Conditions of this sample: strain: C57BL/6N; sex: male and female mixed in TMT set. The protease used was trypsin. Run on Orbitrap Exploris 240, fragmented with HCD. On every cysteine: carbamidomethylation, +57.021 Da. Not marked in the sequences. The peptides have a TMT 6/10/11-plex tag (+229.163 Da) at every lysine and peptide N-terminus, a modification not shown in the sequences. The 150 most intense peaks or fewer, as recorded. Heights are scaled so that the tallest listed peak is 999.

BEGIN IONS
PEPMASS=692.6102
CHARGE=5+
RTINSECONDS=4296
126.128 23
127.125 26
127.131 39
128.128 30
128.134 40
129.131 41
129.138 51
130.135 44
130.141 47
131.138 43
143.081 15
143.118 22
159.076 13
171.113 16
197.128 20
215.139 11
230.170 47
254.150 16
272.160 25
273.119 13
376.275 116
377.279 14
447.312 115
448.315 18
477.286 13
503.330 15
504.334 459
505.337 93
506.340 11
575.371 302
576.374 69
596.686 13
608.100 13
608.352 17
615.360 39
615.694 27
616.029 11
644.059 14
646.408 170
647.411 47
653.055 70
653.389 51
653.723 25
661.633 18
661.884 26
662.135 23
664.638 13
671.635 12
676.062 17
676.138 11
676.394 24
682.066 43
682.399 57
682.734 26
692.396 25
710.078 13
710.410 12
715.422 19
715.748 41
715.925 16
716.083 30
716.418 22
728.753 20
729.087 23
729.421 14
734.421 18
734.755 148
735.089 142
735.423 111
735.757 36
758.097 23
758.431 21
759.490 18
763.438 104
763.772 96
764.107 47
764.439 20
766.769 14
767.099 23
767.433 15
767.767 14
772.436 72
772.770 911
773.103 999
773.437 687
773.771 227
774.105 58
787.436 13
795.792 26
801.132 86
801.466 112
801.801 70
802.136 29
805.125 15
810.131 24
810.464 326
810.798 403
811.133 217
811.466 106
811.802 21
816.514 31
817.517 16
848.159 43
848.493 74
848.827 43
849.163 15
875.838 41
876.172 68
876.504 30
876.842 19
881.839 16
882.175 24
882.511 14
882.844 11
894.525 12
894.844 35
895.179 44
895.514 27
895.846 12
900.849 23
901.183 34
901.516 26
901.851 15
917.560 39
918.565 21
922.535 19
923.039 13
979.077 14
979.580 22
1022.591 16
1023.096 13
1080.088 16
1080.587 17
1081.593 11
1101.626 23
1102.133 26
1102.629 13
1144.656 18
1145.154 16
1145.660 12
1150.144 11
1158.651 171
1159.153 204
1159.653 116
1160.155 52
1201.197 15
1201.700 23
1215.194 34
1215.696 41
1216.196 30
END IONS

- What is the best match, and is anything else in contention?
  ILESDRKEPLFGISTGNIITGLAAGAK
Estimated confidence: near certain

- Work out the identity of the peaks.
  y1+ 376.275; y2+ 447.312; y3+ 504.334; y4+ 575.371; y5+ 646.408; y6+ 759.490; y7+ 816.514; y8+ 917.560; b5+ 787.436; b8++ 715.422; b8+++ 477.286; b12++ 922.535; b12+++ 615.360; b13++ 979.077; b13+++ 653.055; b14++ 1022.591; b14+++ 682.066; b15+++ 715.748; b16++ 1101.626; b16+++ 734.755; b17++ 1158.651; b17+++ 772.770; b18++ 1215.194; b18+++ 810.464; b19+++ 848.159; b20+++ 881.839; b21+++ 900.849; b17-NH3++ 1150.144; internal AA 143.081; internal GI-CO 143.118; internal TG 159.076; internal GI 171.113; internal IT-H2O 197.128; internal IT 215.139; internal ITG-H2O 254.150; internal ITG 272.160; internal TGN 273.119; internal DRKE 758.431; intact tag 230.170; reporter 126.128; reporter 127.125; reporter 127.131; reporter 128.128; reporter 128.134; reporter 129.131; reporter 129.138; reporter 130.135; reporter 130.141; reporter 131.138; y1+ isotope 377.279; y2+ isotope 448.315; y3+ isotope 505.337; y3+ 2nd isotope 506.340; y4+ isotope 576.374; b12+++ isotope 615.694; b12+++ 2nd isotope 616.029; y5+ isotope 647.411; b13+++ isotope 653.389; b13+++ 2nd isotope 653.723; b14+++ isotope 682.399; b14+++ 2nd isotope 682.734; b8++ isotope 715.925; b15+++ isotope 716.083; b15+++ 2nd isotope 716.418; b16+++ isotope 735.089; b16+++ 2nd isotope 735.423; b16+++ 3rd isotope 735.757; b17+++ isotope 773.103; b17+++ 2nd isotope 773.437; b17+++ 3rd isotope 773.771; b18+++ isotope 810.798; b18+++ 2nd isotope 811.133; b18+++ 3rd isotope 811.466; y7+ isotope 817.517; b19+++ isotope 848.493; b19+++ 2nd isotope 848.827; b19+++ 3rd isotope 849.163; b20+++ isotope 882.175; b20+++ 2nd isotope 882.511; b20+++ 3rd isotope 882.844; b21+++ isotope 901.183; b21+++ 2nd isotope 901.516; b21+++ 3rd isotope 901.851; y8+ isotope 918.565; b12++ isotope 923.039; b13++ isotope 979.580; b14++ isotope 1023.096; b16++ isotope 1102.133; b16++ 2nd isotope 1102.629; b17++ isotope 1159.153; b17++ 2nd isotope 1159.653; b17++ 3rd isotope 1160.155; b18++ isotope 1215.696; b18++ 2nd isotope 1216.196